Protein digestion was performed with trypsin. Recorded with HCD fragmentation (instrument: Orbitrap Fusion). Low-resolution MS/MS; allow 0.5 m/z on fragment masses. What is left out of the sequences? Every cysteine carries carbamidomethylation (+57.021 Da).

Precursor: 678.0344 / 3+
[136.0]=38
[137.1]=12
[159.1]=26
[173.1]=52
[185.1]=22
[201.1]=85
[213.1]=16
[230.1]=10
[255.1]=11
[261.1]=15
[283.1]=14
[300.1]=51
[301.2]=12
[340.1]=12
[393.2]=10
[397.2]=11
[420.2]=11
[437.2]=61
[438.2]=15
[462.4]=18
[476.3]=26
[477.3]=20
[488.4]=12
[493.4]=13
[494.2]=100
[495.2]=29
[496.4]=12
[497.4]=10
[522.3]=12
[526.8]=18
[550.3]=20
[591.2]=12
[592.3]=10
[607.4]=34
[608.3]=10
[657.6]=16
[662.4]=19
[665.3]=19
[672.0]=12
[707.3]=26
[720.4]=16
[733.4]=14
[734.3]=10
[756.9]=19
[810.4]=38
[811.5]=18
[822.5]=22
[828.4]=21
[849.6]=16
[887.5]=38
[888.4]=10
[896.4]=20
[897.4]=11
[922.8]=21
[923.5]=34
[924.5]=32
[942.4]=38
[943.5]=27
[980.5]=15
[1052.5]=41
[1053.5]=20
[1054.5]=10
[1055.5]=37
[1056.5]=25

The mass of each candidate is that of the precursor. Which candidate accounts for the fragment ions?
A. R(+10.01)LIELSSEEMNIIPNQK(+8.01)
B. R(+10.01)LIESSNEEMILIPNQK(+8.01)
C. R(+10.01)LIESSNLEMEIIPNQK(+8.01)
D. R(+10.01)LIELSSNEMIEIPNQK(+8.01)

C, peptide R(+10.01)LIESSNLEMEIIPNQK(+8.01). b and y ions matched in the spectrum: 7 for A, 8 for B, 15 for C and 13 for D.

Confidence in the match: confident, 99%
Fragment ions:
  283.1 y2
  397.2 y3
  494.2 y4
  607.4 y5
  720.4 y6
  849.6 y7
  980.5 y8
  393.2 b3
  522.3 b4
  810.4 b7
  923.5 b8
  462.4 b8++
  1052.5 b9
  526.8 b9++
  476.3 y4-H2O
  672.0 prec-H2O+++
  495.2 y4 13C
  608.3 y5 13C
  811.5 b7 13C
  1053.5 b9 13C